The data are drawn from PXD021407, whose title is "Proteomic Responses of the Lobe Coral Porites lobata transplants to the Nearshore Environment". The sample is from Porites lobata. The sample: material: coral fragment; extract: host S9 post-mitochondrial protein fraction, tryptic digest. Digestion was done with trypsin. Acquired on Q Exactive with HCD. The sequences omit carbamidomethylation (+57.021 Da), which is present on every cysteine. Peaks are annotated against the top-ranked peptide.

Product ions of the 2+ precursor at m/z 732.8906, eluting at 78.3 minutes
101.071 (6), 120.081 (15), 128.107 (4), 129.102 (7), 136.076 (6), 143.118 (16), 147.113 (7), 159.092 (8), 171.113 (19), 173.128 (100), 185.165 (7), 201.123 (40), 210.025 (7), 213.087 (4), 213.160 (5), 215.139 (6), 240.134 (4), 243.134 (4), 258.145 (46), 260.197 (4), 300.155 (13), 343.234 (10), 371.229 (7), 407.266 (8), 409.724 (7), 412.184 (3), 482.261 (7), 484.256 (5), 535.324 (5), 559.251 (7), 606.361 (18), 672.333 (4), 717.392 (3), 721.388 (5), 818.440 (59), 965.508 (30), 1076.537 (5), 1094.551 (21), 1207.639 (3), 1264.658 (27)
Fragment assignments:
- y1, 147.113
- y2, 260.197
- y3, 407.266
- y5, 535.324
- y6, 606.361
- y7, 721.388
- y8, 818.440
- y8++, 409.724
- y9, 965.508
- y10, 1094.551
- y11, 1207.639
- y12, 1264.658
- b2, 201.123
- b3, 258.145
- b4, 371.229
- y1-H2O, 129.102
- y10-H2O, 1076.537
- b3-H2O, 240.134
- b5-H2O, 482.261
- a2, 173.128
- a4, 343.234
- internal-GL-CO, 143.118
- internal-GL, 171.113
- internal-PD, 213.087
- internal-LE-CO, 215.139
- internal-LE, 243.134
- internal-GLE, 300.155
- internal-PDAGA, 412.184
- internal-PDAGAF, 559.251
- F immonium, 120.081
Suggested sequence: TVGLEFPDAGAFLK - 99%
Mods: none
Monoisotopic mass: 1463.7660 Da
Mass error: +0.4 ppm
Intensity explained: 90%
Protein match: Creatinase (PLOB_00009376, A0ABN8QUB4)
Taxon: Porites lobata
Precursor neutral mass: 1463.767 Da
Stretches of unproven order: T1-V2, G10-A11